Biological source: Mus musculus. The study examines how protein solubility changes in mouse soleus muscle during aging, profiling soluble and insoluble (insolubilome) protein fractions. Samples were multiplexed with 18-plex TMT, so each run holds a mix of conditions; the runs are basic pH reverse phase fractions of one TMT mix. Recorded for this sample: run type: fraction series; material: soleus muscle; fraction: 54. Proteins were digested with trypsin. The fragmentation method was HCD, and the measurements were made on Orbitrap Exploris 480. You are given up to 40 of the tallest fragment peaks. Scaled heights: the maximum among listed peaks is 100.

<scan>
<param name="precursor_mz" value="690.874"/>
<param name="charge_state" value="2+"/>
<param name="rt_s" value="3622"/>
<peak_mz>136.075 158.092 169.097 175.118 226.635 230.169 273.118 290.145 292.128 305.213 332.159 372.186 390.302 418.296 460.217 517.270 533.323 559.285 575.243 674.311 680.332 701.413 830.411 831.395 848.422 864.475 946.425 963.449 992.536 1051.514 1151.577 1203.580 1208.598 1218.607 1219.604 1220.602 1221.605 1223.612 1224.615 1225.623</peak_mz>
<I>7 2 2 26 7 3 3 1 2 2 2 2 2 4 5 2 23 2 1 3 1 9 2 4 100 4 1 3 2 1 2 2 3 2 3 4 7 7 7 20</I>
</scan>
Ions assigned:
y7	848.422
y1	175.118
b2	533.323
b4	701.413
imm Y	136.075
internal PAYQ	460.217
b1	418.296
y7-17	831.395
b5	864.475
internal PAYQVD	674.311
y2-17	273.118
y8	963.449
internal PAYQV	559.285
intact tag	305.213
internal YQ	292.128
a1	390.302
y5-17^2	332.159
b6	992.536
y1-17	158.092
y4	517.270
internal PA	169.097
y3-17	372.186
y7-18	830.411
y5	680.332
y2	290.145
y8-17	946.425
Candidate sequences: {"(+304.21)-LDPAYQVDR": 0.99}
PTMs: a TMTpro tag on the N-terminus
Calculated monoisotopic mass: 1379.7370 Da
Bonds covered: 7 of 8
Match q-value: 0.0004
Protein: Myosin-binding protein C, fast-type (Mybpc2, Q5XKE0)
Taxon: Mus musculus
Residues the ladder does not order: P3-A4